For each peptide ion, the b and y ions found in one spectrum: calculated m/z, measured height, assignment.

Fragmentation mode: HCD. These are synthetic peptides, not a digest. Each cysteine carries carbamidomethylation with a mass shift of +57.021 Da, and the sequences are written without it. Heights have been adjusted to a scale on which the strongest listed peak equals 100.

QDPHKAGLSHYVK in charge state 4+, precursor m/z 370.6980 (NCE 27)
147.113 = 40 y1
244.093 = 8 b2
246.181 = 18 y2
273.655 = 11 y4^2+
317.171 = 14 y5^2+
334.863 = 8 y9^3+
373.713 = 3 y6^2+
380.549 = 45 y10^3+
402.224 = 20 y7^2+
409.245 = 31 y3
412.900 = 100 y11^3+
437.743 = 24 y8^2+
445.226 = 8 b12^3+
451.242 = 3 y12^3+
501.790 = 20 y9^2+
546.303 = 15 y4
570.320 = 28 y10^2+
633.336 = 29 y5
746.420 = 3 y6
803.441 = 7 y7
874.478 = 12 y8

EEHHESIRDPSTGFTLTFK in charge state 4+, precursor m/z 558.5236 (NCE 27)
147.113 = 14 y1
254.660 = 6 y4^2+
267.109 = 2 b4^2+
294.181 = 15 y2
305.184 = 12 y5^2+
378.504 = 3 b9^3+
378.718 = 13 y6^2+
395.229 = 44 y3
396.151 = 4 b3
410.855 = 2 b10^3+
439.865 = 6 b11^3+
457.753 = 6 y8^2+
492.555 = 3 b13^3+
508.313 = 48 y4
533.210 = 2 b4
567.252 = 12 b9^2+
575.261 = 4 b15^3+
609.361 = 100 y5
612.648 = 5 y16^3+
615.779 = 4 b10^2+
658.334 = 15 y17^3+
659.295 = 30 b11^2+
709.818 = 10 b12^2+
738.329 = 67 b13^2+
756.429 = 28 y6
811.863 = 21 b14^2+
813.451 = 36 y7
849.938 = 4 y15^2+
862.369 = 7 b7
914.498 = 9 y8
918.929 = 3 b16^2+
1098.583 = 3 y10
1133.497 = 2 b9

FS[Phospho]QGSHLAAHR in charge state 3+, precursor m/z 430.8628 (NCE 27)
175.119 = 32 y1
192.111 = 1 y3^2+
227.630 = 1 y4^2+
284.172 = 9 y5^2+
312.178 = 12 y2
315.074 = 5 b2
352.701 = 22 y6^2+
362.626 = 3 b6^2+
383.215 = 36 y3
396.217 = 10 y7^2+
424.728 = 47 y8^2+
454.252 = 100 y4
488.757 = 7 y9^2+
567.336 = 44 y5
572.256 = 11 y10^2+
704.395 = 13 y6
724.245 = 2 b6
791.427 = 7 y7
848.449 = 8 y8

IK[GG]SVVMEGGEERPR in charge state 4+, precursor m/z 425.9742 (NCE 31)
175.119 = 5 y1
214.640 = 4 y3^2+
272.172 = 10 y2
279.161 = 13 y4^2+
343.683 = 1 y5^2+
354.166 = 1 y9^3+
356.229 = 5 b2
372.193 = 4 y6^2+
400.704 = 59 y7^2+
428.273 = 3 y3
443.261 = 10 b3
465.225 = 79 y8^2+
530.746 = 100 y9^2+
542.330 = 21 b4
557.315 = 4 y4
580.280 = 12 y10^2+
641.398 = 17 b5
673.330 = 3 y12^2+
772.439 = 2 b6
800.401 = 4 y7
929.444 = 1 y8

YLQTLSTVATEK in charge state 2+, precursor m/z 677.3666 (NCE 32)
147.113 = 13 y1
277.155 = 42 b2
377.203 = 29 y3
405.213 = 19 b3
448.240 = 43 y4
506.261 = 21 b4
539.293 = 3 y10^2+
547.309 = 22 y5
619.345 = 9 b5
648.356 = 29 y6
735.388 = 92 y7
848.472 = 57 y8
949.520 = 100 y9
1077.579 = 61 y10
1078.578 = 19 b10
1190.663 = 6 y11

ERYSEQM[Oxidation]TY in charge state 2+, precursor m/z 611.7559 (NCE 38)
182.081 = 51 y1
283.129 = 30 y2
286.151 = 18 b2
333.148 = 4 b5^2+
397.177 = 5 b6^2+
449.214 = 7 b3
470.695 = 2 b7^2+
536.246 = 22 b4
665.289 = 95 b5
793.348 = 100 b6
940.383 = 17 b7
1041.431 = 2 b8

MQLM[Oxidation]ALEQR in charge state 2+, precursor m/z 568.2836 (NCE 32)
175.119 = 12 y1
260.106 = 100 b2
303.178 = 35 y2
373.190 = 21 b3
382.192 = 5 y6^2+
432.220 = 27 y3
438.734 = 9 y7^2+
502.763 = 2 y8^2+
520.226 = 4 b4
545.304 = 30 y4
591.263 = 2 b5
616.341 = 74 y5
763.377 = 53 y6
876.461 = 76 y7
1004.519 = 7 y8

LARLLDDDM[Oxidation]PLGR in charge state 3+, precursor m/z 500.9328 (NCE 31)
175.119 = 14 y1
185.128 = 3 b2
221.642 = 17 y4^2+
232.140 = 12 y2
284.202 = 1 b5^2+
295.160 = 6 y5^2+
341.230 = 9 b3
345.224 = 9 y3
442.277 = 100 y4
454.314 = 40 b4
456.743 = 1 b8^2+
567.398 = 24 b5
589.313 = 9 y5
682.425 = 16 b6
704.340 = 5 y6
797.452 = 12 b7
819.367 = 2 y7
912.479 = 30 b8
934.393 = 4 y8
1059.514 = 5 b9

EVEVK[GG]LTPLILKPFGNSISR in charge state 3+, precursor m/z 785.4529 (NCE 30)
175.119 = 2 y1
229.118 = 12 b2
358.161 = 17 b3
439.230 = 13 y8^2+
503.277 = 8 y9^2+
559.819 = 3 y10^2+
576.310 = 2 y5
616.362 = 3 y11^2+
672.904 = 1 y12^2+
699.367 = 2 b5
721.430 = 30 y13^2+
771.954 = 37 y14^2+
780.400 = 4 y7
812.451 = 2 b6
828.496 = 43 y15^2+
877.453 = 100 y8
949.565 = 41 y16^2+
999.099 = 15 y17^2+
1005.548 = 13 y9
1063.620 = 13 y18^2+
1118.632 = 9 y10
1123.636 = 2 b9
1231.716 = 3 y11
1236.720 = 2 b10
1349.804 = 2 b11
1441.853 = 5 y13

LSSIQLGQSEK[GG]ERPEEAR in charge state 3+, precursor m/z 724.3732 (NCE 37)
175.119 = 17 y1
201.123 = 16 b2
246.156 = 40 y2
288.155 = 10 b3
375.199 = 13 y3
379.201 = 3 y6^2+
401.239 = 2 b4
529.298 = 4 b5
564.791 = 15 y8^2+
601.294 = 27 y5
629.313 = 4 y9^2+
672.829 = 16 y10^2+
736.858 = 8 y11^2+
757.395 = 9 y6
765.369 = 100 y12^2+
821.911 = 78 y13^2+
885.940 = 57 y14^2+
886.438 = 46 y7
942.482 = 13 y15^2+
985.998 = 18 y16^2+
1029.514 = 18 y17^2+

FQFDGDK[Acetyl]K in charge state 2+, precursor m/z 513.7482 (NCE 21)
147.113 = 2 y1
276.134 = 64 b2
317.218 = 9 y2
423.203 = 5 b3
440.214 = 8 y7^2+
489.267 = 7 y4
538.230 = 2 b4
604.294 = 15 y5
710.278 = 3 b6
751.362 = 100 y6
879.421 = 3 y7
880.384 = 1 b7